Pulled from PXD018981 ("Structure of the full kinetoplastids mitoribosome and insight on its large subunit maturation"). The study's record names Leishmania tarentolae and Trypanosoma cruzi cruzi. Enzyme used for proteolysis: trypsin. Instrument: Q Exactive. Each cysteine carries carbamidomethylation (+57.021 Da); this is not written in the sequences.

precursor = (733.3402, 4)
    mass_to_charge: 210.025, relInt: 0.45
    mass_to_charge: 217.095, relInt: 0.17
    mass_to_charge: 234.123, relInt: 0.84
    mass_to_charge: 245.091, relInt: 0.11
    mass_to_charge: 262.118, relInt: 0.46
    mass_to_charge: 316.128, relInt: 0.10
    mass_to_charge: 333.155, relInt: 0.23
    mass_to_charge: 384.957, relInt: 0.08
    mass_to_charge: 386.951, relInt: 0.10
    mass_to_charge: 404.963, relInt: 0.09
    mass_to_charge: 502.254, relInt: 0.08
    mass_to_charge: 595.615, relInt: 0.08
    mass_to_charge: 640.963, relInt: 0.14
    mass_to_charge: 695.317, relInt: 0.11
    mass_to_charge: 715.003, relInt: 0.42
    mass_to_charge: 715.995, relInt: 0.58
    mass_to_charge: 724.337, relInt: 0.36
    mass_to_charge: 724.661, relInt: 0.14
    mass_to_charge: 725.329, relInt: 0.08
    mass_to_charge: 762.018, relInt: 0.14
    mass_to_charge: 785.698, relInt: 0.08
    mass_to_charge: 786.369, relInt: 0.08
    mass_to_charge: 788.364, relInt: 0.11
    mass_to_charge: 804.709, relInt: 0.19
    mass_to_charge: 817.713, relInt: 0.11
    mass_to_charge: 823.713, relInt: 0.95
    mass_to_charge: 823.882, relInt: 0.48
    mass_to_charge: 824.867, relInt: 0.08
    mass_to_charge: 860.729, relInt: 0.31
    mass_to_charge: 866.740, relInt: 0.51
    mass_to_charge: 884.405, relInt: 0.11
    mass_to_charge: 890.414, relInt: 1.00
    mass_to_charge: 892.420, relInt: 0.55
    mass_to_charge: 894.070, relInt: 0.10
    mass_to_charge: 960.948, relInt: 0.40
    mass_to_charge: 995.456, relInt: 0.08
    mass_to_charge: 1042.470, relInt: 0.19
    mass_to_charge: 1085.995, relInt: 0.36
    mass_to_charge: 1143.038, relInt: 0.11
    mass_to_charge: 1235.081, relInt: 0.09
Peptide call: NFAEGGAISYHHAQSPMEYAEATHRR (prob. 99%)
Theoretical neutral mass: 2929.3314 Da
Error: +0.1 ppm
Explained intensity: 70%
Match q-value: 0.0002
Neutral mass: 2929.332 Da
Interpreted peaks:
* 890.41 = y24^3
* 823.71 = y22^3
* 234.12 = a2
* 892.42 = y15^2
* 866.74 = y23^3
* 823.88 = y14^2
* 262.12 = b2
* 960.95 = y16^2
* 724.34 = y12^2
* 1086.00 = y18^2
* 333.16 = b3
* 1042.47 = y17^2
* 804.71 = y21^3
* 762.02 = y19^3
* 640.96 = y16^3
* 695.32 = y17^3
* 245.09 = b2-NH3
* 788.36 = y13^2
* 316.13 = b3-NH3
* 1235.08 = y22^2
* 785.70 = y20^3
* 502.25 = y8^2